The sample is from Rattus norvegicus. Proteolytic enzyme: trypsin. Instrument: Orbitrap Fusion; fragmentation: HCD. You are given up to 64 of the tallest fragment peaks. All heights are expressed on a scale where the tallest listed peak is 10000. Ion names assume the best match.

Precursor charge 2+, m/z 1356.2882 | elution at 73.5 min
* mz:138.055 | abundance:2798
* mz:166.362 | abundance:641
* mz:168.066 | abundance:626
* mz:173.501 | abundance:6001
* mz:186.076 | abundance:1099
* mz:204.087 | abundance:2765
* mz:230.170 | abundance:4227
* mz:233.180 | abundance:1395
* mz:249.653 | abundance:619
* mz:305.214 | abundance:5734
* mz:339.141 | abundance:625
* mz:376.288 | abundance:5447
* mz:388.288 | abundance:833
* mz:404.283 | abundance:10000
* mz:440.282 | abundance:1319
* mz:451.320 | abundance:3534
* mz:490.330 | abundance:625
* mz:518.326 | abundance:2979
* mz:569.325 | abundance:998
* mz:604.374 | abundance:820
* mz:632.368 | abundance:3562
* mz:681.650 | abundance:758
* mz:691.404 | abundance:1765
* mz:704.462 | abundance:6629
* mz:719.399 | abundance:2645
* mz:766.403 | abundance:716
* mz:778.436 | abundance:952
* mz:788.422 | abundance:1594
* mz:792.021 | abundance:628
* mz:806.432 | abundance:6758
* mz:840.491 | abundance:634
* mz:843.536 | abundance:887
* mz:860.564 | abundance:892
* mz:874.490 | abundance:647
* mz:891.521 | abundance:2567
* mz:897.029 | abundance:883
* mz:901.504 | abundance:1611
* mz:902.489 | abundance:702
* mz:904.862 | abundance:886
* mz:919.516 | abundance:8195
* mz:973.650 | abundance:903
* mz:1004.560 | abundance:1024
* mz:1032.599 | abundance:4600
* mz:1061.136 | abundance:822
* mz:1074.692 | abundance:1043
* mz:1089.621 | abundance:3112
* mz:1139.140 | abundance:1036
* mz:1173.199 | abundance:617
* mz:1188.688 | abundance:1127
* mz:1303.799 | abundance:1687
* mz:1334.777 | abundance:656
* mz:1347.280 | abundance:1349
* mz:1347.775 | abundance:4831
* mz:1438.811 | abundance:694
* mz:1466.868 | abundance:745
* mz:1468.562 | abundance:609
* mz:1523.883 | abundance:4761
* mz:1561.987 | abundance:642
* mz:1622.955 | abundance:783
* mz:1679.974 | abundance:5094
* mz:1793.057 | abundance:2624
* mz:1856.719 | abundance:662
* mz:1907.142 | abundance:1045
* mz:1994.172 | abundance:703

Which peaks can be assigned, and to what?
y1+ (451.320), y4+ (704.462), y5+ (860.564), y6+ (973.650), y7+ (1074.692), y9+ (1303.799), y10+ (1466.868), y11+ (1523.883), y12+ (1622.955), y13+ (1679.974), y13++ (840.491), y14+ (1793.057), y14++ (897.029), b1+ (404.283), b2+ (518.326), b3+ (632.368), b4+ (719.399), b5+ (806.432), b6+ (919.516), b7+ (1032.599), b8+ (1089.621), b9+ (1188.688), b16++ (1004.560), y5-NH3+ (843.536), b5-H2O+ (788.422), b6-H2O+ (901.504), b6-NH3+ (902.489), a1+ (376.288), a2+ (490.330), a3+ (604.374), a4+ (691.404), a5+ (778.436), a6+ (891.521), parent-H2O++ (1347.280), parent-NH3++ (1347.775), cleaved tag (305.214)

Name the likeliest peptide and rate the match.
[TMTpro]-VNNSSLIGVGYTQTLRPGVK[TMTpro], probability 99%

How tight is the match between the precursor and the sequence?
Calculated m/z: 1356.2886; error: -0.3 ppm.

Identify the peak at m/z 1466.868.
Identity of m/z 1466.868: y10+ - the last 10 residues (YTQTLRPGVK), charge 1+.